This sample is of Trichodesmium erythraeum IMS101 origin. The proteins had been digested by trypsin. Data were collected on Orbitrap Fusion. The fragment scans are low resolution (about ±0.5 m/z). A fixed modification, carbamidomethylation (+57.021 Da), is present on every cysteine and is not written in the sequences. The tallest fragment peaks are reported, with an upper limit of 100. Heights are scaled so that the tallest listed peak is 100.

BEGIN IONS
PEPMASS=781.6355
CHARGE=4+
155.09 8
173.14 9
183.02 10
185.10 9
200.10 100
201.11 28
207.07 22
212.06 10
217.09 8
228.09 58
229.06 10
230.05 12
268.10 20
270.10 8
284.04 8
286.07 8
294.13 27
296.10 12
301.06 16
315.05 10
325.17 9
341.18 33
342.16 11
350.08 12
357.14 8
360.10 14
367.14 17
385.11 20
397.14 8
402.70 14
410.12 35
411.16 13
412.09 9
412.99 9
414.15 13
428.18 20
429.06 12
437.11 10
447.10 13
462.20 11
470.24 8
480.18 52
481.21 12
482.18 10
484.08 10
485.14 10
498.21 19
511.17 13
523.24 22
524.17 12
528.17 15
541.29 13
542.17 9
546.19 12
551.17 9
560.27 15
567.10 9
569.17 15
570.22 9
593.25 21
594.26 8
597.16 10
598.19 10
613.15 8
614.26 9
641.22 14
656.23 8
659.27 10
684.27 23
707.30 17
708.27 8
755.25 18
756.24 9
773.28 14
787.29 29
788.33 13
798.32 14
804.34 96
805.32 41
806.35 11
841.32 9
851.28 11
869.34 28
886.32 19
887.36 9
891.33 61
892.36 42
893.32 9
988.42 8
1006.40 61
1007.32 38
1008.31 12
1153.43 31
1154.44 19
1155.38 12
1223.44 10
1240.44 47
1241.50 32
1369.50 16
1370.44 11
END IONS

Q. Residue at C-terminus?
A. Lysine, i.e. K.

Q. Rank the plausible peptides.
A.
1) NILSLMDVPSTVLADNAESFDSPNLGEFK, secure

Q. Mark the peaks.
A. y2 294.13 | y3++ 212.06 | y4 480.18 | y5 593.25 | y6 707.30 | y7 804.34 | y7++ 402.70 | y8 891.33 | y9 1006.40 | y10 1153.43 | y11 1240.44 | y12 1369.50 | b2 228.09 | b3 341.18 | b4 428.18 | b5 541.29 | b7 787.29 | b8 886.32 | y4-H2O 462.20 | y9-H2O 988.42 | y11-NH3 1223.44 | b4-H2O 410.12 | b5-H2O 523.24 | a2 200.10 | y4 iso1 481.21 | y5 iso1 594.26 | y6 iso1 708.27 | b7 iso1 788.33 | y7 iso1 805.32 | b8 iso1 887.36 | y8 iso1 892.36 | y9 iso1 1007.32 | y10 iso1 1154.44 | y11 iso1 1241.50 | y12 iso1 1370.44